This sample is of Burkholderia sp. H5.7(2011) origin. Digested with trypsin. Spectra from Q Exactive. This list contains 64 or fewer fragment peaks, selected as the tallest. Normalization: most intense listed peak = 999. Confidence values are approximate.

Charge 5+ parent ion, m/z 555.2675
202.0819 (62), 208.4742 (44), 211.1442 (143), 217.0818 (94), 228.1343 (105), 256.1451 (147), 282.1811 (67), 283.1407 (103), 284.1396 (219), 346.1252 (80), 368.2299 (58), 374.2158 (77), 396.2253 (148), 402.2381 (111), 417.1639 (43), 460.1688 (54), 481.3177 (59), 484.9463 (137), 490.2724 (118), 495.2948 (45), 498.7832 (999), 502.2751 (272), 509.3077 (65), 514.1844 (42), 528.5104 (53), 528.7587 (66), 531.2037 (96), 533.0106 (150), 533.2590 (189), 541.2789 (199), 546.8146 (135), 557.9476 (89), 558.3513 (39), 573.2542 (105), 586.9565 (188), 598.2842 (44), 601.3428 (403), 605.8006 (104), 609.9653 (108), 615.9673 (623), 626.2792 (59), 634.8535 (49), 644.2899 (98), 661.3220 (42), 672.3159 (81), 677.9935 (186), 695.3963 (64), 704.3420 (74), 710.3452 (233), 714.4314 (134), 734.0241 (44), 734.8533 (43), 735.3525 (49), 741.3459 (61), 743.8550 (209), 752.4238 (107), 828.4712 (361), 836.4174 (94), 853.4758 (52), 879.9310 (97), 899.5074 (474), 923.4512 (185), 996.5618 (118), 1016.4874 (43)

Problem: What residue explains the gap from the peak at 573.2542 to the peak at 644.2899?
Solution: The gap comes to 71.0357. The residue that fits is alanine (A), residue mass 71.0371.

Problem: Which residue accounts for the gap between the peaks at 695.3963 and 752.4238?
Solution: That is a gap of 57.0275, so it matches glycine (G) (residue mass 57.0215).

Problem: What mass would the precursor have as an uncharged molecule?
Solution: It comes to 2771.301 Da, via (m/z − 1.00728) × 5.

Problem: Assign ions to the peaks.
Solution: 402.2381 is y4+, 695.3963 is y6+, 752.4238 is y7+, 541.2789 is y11++, 605.8006 is y12++, 743.8550 is y14++, 836.4174 is y16++, 557.9476 is y16+++, 879.9310 is y17++, 586.9565 is y17+++, 923.4512 is y18++, 615.9673 is y18+++, 1016.4874 is y19++, 677.9935 is y19+++, 710.3452 is y20+++, 734.0241 is y21+++, 228.1343 is b2+, 573.2542 is b5+, 644.2899 is b6+, 741.3459 is b7+, 734.8533 is y14-H2O++, 626.2792 is b6-H2O+, 346.1252 is internal SEE, 417.1639 is internal SEEA, 460.1688 is internal NSEE, 735.3525 is y14-H2O++ iso1

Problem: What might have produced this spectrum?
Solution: INSEEAPWSSGKEFEGGNTGHRPGTK
Match probability: 99%
Also possible: -

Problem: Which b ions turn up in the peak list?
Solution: b2, b5, b6 and b7.

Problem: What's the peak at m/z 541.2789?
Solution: The peak at m/z 541.2789 comes from y11++, that is, the last 11 residues (GGNTGHRPGTK), charge 2+.

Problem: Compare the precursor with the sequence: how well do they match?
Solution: Calc. m/z 555.2653, error +4.0 ppm.

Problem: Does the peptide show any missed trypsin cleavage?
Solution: 1 altogether: after K12.